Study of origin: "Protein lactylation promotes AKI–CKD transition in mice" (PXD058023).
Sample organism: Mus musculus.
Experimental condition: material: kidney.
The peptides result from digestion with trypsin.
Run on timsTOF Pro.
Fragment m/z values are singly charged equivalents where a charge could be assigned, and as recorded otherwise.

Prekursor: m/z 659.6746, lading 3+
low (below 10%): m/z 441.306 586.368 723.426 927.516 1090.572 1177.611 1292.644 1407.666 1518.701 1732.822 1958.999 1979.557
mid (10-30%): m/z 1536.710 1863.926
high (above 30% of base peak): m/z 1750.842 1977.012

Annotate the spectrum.
586.368 [y5]; 723.426 [y6]; 927.516 [y8]; 1090.572 [y9]; 1177.611 [y10]; 1292.644 [y11]; 1407.666 [y12]; 1536.710 [y13]; 1750.842 [y14]; 1863.926 [y15]; 441.306 [b3]; 1518.701 [y13-H2O]; 1732.822 [y14-H2O]; 1977.012 [p]

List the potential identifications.
LLK[+86.0368]EDDSYGFHLNAIR
Estimated probability: 0.90
Lower-ranked matches: none in contention

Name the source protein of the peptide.
Na(+)/H(+) exchange regulatory cofactor NHE-RF3 (Pdzk1, Q9JIL4), residues 381 to 396.

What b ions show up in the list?
b3.

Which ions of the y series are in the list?
y5, y6, y8, y9, y10, y11, y12, y13, y14 and y15.